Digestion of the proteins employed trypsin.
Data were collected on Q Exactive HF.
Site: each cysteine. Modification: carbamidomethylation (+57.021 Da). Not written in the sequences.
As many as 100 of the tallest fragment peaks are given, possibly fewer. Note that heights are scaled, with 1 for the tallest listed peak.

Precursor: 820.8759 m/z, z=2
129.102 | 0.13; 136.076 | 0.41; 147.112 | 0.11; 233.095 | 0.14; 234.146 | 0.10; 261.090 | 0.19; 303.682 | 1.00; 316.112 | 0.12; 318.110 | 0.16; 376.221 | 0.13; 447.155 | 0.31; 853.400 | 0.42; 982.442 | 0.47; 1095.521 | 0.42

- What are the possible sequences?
  MEGEVLEGGSFEAASK [secure, 99%]

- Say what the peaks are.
  129.102 -> y1-H2O | 147.112 -> y1 | 233.095 -> a2 | 234.146 -> y2 | 261.090 -> b2 | 316.112 -> EGE internal | 318.110 -> b3 | 376.221 -> y4 | 447.155 -> b4 | 853.400 -> y9 | 982.442 -> y10 | 1095.521 -> y11